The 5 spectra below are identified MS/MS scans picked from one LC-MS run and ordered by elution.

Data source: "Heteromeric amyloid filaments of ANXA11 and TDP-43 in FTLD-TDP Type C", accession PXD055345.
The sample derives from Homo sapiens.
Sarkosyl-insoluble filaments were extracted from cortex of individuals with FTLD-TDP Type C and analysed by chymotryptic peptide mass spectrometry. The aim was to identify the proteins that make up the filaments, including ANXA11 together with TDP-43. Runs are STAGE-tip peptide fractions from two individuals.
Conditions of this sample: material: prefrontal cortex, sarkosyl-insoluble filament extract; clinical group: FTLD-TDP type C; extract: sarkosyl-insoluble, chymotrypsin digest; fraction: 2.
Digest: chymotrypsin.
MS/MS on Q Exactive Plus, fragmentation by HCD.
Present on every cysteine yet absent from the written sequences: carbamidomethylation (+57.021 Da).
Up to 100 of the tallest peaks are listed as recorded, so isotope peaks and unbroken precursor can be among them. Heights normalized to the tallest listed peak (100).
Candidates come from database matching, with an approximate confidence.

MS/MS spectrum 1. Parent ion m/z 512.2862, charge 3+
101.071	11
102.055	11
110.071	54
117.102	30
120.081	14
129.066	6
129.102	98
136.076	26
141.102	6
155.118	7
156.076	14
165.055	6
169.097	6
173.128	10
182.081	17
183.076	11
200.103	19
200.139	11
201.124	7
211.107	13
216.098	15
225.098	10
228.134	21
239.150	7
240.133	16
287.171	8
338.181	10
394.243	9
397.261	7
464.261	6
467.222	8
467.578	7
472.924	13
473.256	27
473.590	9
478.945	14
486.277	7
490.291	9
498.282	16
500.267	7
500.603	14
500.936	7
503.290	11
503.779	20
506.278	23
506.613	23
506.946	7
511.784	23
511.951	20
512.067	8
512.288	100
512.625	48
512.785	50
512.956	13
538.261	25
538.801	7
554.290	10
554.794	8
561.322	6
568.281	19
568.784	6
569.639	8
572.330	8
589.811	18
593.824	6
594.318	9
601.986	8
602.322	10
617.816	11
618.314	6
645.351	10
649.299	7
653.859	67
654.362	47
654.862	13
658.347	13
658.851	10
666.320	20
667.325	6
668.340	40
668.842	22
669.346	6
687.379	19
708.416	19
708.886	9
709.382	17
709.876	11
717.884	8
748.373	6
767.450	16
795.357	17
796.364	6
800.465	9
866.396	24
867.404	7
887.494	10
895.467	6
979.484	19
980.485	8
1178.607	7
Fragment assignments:
- 182.08: y1+
- 338.18: y2+
- 467.22: y3+
- 538.26: y4+
- 666.32: y5+
- 795.36: y6+
- 866.40: y7+
- 979.48: y8+
- 554.29: y9++
- 1178.61: y10+
- 589.81: y10++
- 653.86: y11++
- 717.88: y12++
- 228.13: b2+
- 649.30: y5-NH3+
- 645.35: y11-NH3++
- 708.89: y12-H2O++
- 709.38: y12-NH3++
- 211.11: b2-NH3+
- 200.14: a2+
- 506.28: p-NH3+++
- 511.95: p+++
- 101.07: Imm-Q
- 102.06: Imm-E
- 136.08: Imm-Y
- 506.61: p-NH3+++ isotope
- 506.95: p-NH3+++ 2nd isotope
- 512.29: p+++ isotope
- 512.63: p+++ 2nd isotope
- 512.96: p+++ 3rd isotope
- 554.79: y9++ isotope
- 654.36: y11++ isotope
- 654.86: y11++ 2nd isotope
- 667.33: y5+ isotope
- 796.36: y6+ isotope
- 867.40: y7+ isotope
- 980.49: y8+ isotope
Possible identities:
1. VQKAKLAEQAERY isolated at M+1, confident, 99%
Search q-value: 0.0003

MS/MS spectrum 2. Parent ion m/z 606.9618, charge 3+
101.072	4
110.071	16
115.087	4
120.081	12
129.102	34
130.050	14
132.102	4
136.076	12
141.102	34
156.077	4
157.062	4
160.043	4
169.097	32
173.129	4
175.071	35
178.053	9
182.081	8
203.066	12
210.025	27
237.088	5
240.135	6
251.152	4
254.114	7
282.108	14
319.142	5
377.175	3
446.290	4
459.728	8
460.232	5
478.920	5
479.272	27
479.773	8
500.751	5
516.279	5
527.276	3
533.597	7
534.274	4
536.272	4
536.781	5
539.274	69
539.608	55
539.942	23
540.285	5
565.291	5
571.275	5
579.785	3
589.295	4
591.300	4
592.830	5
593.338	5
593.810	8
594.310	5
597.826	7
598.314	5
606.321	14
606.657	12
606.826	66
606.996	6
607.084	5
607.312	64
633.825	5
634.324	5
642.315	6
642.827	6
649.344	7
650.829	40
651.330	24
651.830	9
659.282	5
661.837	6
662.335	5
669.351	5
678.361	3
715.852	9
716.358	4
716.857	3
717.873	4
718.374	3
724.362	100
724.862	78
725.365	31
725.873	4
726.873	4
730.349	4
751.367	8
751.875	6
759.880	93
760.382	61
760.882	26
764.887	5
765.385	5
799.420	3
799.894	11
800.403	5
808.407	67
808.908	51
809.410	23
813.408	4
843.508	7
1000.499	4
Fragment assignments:
- 182.08: y1+
- 319.14: y2+
- 479.27: y7++
- 536.78: y8++
- 593.81: y9++
- 650.83: y10++
- 724.36: y11++
- 759.88: y12++
- 808.41: y13++
- 539.27: y13+++
- 203.07: b2+
- 642.32: y10-NH3++
- 715.85: y11-NH3++
- 751.37: y12-NH3++
- 799.89: y13-NH3++
- 282.11: b3-H2O+
- 175.07: a2+
- 141.10: int(PA-CO)
- 169.10: int(PA)
- 659.28: int(PAFNND)
- 101.07: Imm-Q
- 110.07: Imm-H
- 120.08: Imm-F
- 136.08: Imm-Y
- 479.77: y7++ isotope
- 539.61: y13+++ isotope
- 539.94: y13+++ 2nd isotope
- 594.31: y9++ isotope
- 651.33: y10++ isotope
- 651.83: y10++ 2nd isotope
- 716.36: y11-NH3++ isotope
- 716.86: y11-NH3++ 2nd isotope
- 724.86: y11++ isotope
- 725.37: y11++ 2nd isotope
- 725.87: y11++ 3rd isotope
- 751.88: y12-NH3++ isotope
- 760.38: y12++ isotope
- 760.88: y12++ 2nd isotope
- 800.40: y13-NH3++ isotope
- 808.91: y13++ isotope
- 809.41: y13++ 2nd isotope
Possible identities:
1. DSPAFNNDVVQRRHY isolated at M+1, confident, 99%
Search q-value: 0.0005

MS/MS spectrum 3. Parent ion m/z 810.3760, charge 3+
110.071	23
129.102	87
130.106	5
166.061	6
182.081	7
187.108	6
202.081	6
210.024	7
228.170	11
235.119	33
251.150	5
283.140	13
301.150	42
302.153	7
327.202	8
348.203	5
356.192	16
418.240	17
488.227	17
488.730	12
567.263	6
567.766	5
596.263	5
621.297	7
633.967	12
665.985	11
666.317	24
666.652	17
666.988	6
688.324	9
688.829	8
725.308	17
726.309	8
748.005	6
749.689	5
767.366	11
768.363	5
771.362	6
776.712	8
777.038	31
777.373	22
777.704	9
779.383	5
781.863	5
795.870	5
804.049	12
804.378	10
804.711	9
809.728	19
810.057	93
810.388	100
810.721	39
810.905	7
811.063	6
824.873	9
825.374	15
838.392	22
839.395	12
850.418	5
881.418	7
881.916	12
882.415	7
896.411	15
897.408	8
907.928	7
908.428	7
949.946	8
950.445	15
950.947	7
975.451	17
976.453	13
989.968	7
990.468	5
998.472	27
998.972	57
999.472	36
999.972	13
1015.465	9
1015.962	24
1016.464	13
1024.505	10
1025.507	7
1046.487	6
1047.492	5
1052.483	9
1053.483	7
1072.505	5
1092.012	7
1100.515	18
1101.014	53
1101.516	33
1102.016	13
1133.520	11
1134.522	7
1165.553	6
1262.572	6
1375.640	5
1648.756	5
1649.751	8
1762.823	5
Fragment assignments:
- 182.08: y1+
- 596.26: y4+
- 725.31: y5+
- 838.39: y6+
- 975.45: y7+
- 488.23: y7++
- 1046.49: y8+
- 1133.52: y9+
- 567.26: y9++
- 1262.57: y10+
- 1375.64: y11+
- 688.32: y11++
- 824.87: y14++
- 881.42: y15++
- 949.95: y16++
- 998.47: y17++
- 187.11: b2+
- 301.15: b3+
- 779.38: b7+
- 1052.48: b10+
- 989.97: y17-NH3++
- 283.14: b3-H2O+
- 907.93: b17-NH3++
- 348.20: int(PHL)
- 621.30: int(PHLSAD)
- 110.07: Imm-H
- 302.15: b3+ isotope
- 488.73: y7++ isotope
- 567.77: y9++ isotope
- 688.83: y11++ isotope
- 726.31: y5+ isotope
- 825.37: y14++ isotope
- 839.40: y6+ isotope
- 881.92: y15++ isotope
- 882.42: y15++ 2nd isotope
- 908.43: b17-NH3++ isotope
- 950.45: y16++ isotope
- 950.95: y16++ 2nd isotope
- 976.45: y7+ isotope
- 990.47: y17-NH3++ isotope
- 998.97: y17++ isotope
- 999.47: y17++ 2nd isotope
- 999.97: y17++ 3rd isotope
- 1047.49: y8+ isotope
- 1053.48: b10+ isotope
- 1134.52: y9+ isotope
Possible identities:
1. VSNMPHLSADIESAHIEREEY isolated at M+2, probable, 90%
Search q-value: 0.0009

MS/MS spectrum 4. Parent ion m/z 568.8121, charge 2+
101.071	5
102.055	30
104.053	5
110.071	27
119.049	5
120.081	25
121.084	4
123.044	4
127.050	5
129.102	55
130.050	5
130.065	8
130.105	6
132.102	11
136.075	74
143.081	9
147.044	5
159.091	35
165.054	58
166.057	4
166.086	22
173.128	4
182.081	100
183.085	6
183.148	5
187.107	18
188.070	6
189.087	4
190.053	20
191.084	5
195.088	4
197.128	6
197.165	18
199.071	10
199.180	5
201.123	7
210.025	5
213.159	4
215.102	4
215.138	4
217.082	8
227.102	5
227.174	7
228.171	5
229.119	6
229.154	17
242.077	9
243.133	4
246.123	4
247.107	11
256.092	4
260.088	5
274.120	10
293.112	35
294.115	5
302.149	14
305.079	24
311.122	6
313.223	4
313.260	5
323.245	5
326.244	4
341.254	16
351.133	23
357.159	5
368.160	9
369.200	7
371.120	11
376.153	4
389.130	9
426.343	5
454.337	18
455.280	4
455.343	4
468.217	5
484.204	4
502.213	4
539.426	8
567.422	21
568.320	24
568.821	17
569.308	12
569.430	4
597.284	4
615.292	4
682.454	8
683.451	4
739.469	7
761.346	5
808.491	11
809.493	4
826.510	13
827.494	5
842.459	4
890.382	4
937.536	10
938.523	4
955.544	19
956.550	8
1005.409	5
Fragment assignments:
- 182.08: y1+
- 311.12: y2+
- 228.17: b2+
- 341.25: b3+
- 454.34: b4+
- 682.45: b6+
- 739.47: b7+
- 826.51: b8+
- 955.54: b9+
- 293.11: y2-H2O+
- 323.25: b3-H2O+
- 808.49: b8-H2O+
- 937.54: b9-H2O+
- 938.52: b9-NH3+
- 313.26: a3+
- 426.34: a4+
- 242.08: int(DGS-H2O)
- 260.09: int(DGS)
- 326.24: int(VIL)
- 389.13: int(DGSE)
- 102.06: Imm-E
- 136.08: Imm-Y
- 183.09: y1+ isotope
- 294.12: y2-H2O+ isotope
- 455.34: b4+ isotope
- 809.49: b8-H2O+ isotope
- 956.55: b9+ isotope
Possible identities:
1. KVILLDGSEY, confident, 99%
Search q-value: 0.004; Peptide ends: one end was not made by the enzyme

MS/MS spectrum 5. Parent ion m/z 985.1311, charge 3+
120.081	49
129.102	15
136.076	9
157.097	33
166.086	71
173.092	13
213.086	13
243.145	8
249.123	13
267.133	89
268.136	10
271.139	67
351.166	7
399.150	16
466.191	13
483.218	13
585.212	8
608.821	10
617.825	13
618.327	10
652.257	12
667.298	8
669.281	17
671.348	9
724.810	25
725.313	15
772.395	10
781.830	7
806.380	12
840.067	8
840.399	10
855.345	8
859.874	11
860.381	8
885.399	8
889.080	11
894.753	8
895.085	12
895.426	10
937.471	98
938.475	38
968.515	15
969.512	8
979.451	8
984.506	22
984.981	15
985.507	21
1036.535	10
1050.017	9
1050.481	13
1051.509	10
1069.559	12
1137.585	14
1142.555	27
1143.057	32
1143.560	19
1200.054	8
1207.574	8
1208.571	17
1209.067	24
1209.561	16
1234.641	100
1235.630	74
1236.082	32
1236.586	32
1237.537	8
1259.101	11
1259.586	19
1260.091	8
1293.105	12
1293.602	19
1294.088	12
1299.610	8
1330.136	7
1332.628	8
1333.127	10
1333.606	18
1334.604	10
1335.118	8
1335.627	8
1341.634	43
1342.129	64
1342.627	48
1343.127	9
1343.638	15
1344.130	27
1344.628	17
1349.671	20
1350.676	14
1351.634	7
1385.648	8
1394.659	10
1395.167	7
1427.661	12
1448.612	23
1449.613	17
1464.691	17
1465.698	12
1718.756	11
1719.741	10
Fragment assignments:
- 166.09: y1+
- 267.13: y2+
- 937.47: y9+
- 1036.54: y10+
- 1137.59: y11+
- 1234.64: y12+
- 617.83: y12++
- 1349.67: y13+
- 1464.69: y14+
- 1142.56: y22++
- 1293.11: y25++
- 1341.63: y26++
- 894.75: y26+++
- 157.10: b2+
- 271.14: b3+
- 483.22: b5+
- 669.28: b7+
- 855.35: b9+
- 1718.76: b17+
- 859.87: b17++
- 249.12: y2-H2O+
- 608.82: y12-H2O++
- 1332.63: y13-NH3+
- 351.17: b4-NH3+
- 466.19: b5-NH3+
- 652.26: b7-NH3+
- 1299.61: b26-NH3++
- 1385.65: b28-NH3++
- 129.10: a2+
- 243.15: a3+
- 173.09: int(AT)
- 213.09: int(PD)
- 399.15: int(PDGE)
- 585.21: int(PDGEGE)
- 120.08: Imm-F
- 136.08: Imm-Y
- 268.14: y2+ isotope
- 618.33: y12++ isotope
- 860.38: b17++ isotope
- 895.09: y26+++ isotope
- 895.43: y26+++ 2nd isotope
- 938.48: y9+ isotope
- 1143.06: y22++ isotope
- 1143.56: y22++ 2nd isotope
- 1293.60: y25++ isotope
- 1342.13: y26++ isotope
- 1342.63: y26++ 2nd isotope
- 1343.13: y26++ 3rd isotope
- 1350.68: y13+ isotope
- 1465.70: y14+ isotope
Possible identities:
1. VGNPDGEGEATKGYLDDPTVPRGSTTATF isolated at M+1, confident, 99%
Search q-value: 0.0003